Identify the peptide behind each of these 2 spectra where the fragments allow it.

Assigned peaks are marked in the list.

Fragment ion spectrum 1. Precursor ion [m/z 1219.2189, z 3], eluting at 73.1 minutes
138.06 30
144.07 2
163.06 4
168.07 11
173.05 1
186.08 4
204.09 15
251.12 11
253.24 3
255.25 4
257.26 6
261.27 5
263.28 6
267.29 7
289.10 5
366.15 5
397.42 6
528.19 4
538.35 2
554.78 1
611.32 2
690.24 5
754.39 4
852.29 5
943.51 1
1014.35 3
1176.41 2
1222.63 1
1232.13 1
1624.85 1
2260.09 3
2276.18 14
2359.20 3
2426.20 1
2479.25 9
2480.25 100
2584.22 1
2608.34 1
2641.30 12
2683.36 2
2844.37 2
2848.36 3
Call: no peptide assigned

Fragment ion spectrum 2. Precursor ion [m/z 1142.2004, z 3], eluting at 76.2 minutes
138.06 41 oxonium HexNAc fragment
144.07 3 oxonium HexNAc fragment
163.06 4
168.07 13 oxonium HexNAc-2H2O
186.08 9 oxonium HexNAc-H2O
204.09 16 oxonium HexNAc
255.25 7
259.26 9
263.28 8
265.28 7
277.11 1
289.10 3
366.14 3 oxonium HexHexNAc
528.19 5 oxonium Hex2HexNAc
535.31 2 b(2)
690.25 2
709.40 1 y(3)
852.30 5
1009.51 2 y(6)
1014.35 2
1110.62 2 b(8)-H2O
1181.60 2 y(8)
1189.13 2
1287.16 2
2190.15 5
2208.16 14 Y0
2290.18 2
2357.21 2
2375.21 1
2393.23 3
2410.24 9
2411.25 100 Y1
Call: [TMTpro]-TEPPLN[Glycan:HexNAc2Hex5]ATAGDQEEK[TMTpro]
Match confidence: fairly high, 90%
Could also be: none
PTMs: a TMTpro tag on the N-terminus, an N-glycan of composition HexNAc2Hex5 on N6 and a TMTpro tag on K15
Formula: C128[13C]14H232N22[15N]4O69
Theoretical neutral mass: 3423.5796 Da

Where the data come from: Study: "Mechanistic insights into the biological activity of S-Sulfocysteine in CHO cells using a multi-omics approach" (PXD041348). The sample analysed here came from Cricetulus griseus. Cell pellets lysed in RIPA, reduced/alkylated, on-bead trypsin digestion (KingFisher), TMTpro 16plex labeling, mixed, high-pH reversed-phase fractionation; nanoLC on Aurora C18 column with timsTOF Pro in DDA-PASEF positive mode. Sample details: run type: fraction series; strain: CHO-K1 GS; material: cells; extract: tryptic peptides, high pH reversed-phase fraction; fraction: fraction 1. Digestion of the proteins employed trypsin. Spectra were acquired on timsTOF Pro.